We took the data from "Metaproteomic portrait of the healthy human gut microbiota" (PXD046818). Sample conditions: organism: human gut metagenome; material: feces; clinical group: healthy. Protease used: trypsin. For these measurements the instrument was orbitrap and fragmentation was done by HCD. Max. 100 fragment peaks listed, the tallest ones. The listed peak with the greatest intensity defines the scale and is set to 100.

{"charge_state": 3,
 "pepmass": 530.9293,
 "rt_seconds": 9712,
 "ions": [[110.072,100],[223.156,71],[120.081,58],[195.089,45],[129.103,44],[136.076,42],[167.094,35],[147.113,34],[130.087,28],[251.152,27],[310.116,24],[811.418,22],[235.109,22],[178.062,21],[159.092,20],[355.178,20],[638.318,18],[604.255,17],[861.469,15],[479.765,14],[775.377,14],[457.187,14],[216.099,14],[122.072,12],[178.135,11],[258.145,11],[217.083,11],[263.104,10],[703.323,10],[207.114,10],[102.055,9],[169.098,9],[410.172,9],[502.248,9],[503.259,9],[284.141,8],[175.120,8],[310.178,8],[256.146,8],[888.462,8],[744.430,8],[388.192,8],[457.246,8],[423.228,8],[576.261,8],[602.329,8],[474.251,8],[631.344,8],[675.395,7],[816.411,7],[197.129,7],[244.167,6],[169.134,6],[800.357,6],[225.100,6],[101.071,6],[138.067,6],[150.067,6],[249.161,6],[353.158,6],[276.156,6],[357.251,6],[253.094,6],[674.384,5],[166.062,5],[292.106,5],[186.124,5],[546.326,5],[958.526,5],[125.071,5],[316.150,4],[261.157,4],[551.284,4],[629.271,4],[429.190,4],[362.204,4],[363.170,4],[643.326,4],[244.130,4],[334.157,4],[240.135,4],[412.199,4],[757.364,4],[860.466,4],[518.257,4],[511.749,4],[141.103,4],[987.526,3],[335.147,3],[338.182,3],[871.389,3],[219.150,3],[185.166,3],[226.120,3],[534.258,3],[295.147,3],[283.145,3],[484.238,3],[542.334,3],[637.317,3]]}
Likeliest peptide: GHDFFVLHSQFEK (confidence 99%)
Molecular formula: C75H103N19O20 | Monoisotopic mass: 1589.7627 Da | Explained intensity: 61% | Backbone bonds with an ion: 11 of 12 | Precursor neutral mass: 1589.766 Da | Residues the ladder does not order: G1-H2
What each peak is:
147.11 → y(1)
276.16 → y(2)
423.23 → y(3)
551.28 → y(4)
638.32 → y(5)
775.38 → y(6)
388.19 → y(6)++
888.46 → y(7)
987.53 → y(8)
195.09 → b(2)
310.12 → b(3)
457.19 → b(4)
604.26 → b(5)
703.32 → b(6)
816.41 → b(7)
129.10 → y(1)-H2O
130.09 → y(1)-NH3
258.15 → y(2)-H2O
534.26 → y(4)-NH3
757.36 → y(6)-H2O
292.11 → b(3)-H2O
511.75 → b(9)-H2O++
167.09 → a(2)
429.19 → a(4)
576.26 → a(5)
216.10 → internal SQ
223.16 → internal LH-CO
225.10 → internal HS
235.11 → internal DF-CO
251.15 → internal LH
253.09 → internal HD
263.10 → internal DF
295.15 → internal FF
335.15 → internal HSQ-H2O
338.18 → internal LHS
353.16 → internal HSQ
363.17 → internal SQF
410.17 → internal DFF
101.07 → Q immonium
102.06 → E immonium
110.07 → H immonium
120.08 → F immonium
Probable second peptide in the scan: TDVLIDEVR/2 at m/z 530.29, with y(1) 175.12, b(2) 217.08, b(3) 316.15, y(4) 518.26, y(5) 631.34, y(6) 744.43, y(8) 958.53